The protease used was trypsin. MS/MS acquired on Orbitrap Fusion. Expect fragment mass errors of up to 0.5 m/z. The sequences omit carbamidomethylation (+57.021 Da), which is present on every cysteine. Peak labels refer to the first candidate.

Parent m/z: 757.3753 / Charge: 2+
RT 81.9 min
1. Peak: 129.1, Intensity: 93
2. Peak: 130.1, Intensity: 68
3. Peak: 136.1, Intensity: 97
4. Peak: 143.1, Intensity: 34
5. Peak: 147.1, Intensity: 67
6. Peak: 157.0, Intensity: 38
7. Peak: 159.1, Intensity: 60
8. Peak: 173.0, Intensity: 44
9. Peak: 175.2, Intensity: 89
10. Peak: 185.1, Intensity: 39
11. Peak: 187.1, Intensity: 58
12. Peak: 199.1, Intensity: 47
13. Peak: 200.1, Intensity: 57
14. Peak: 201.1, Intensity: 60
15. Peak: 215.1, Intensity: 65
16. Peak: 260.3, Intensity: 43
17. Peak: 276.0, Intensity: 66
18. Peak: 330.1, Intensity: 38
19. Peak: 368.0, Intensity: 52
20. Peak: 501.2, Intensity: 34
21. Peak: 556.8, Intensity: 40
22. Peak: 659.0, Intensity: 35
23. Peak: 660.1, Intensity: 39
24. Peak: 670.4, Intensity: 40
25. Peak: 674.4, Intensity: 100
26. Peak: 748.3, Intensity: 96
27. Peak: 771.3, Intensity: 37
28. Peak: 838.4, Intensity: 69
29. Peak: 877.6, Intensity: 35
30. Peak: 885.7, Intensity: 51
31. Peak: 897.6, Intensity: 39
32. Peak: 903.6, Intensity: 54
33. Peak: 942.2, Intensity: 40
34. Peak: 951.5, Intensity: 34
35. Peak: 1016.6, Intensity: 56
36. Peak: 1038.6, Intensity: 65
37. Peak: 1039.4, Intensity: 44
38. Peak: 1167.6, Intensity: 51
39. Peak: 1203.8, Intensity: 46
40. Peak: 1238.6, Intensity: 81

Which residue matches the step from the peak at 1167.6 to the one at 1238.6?
With a residue mass of 71.0, alanine (A) matches the gap of 71.0.

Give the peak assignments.
m/z 136.1: Imm-Y
m/z 748.3: prec-H2O++
m/z 175.2: y1+
m/z 1238.6: y10+
m/z 838.4: y6+
m/z 276.0: b2+
m/z 1038.6: y8+
m/z 159.1: Imm-W
m/z 1167.6: y9+
m/z 1039.4: y8+ iso1
m/z 951.5: y7+

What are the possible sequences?
QFAESLTNWYVR - secure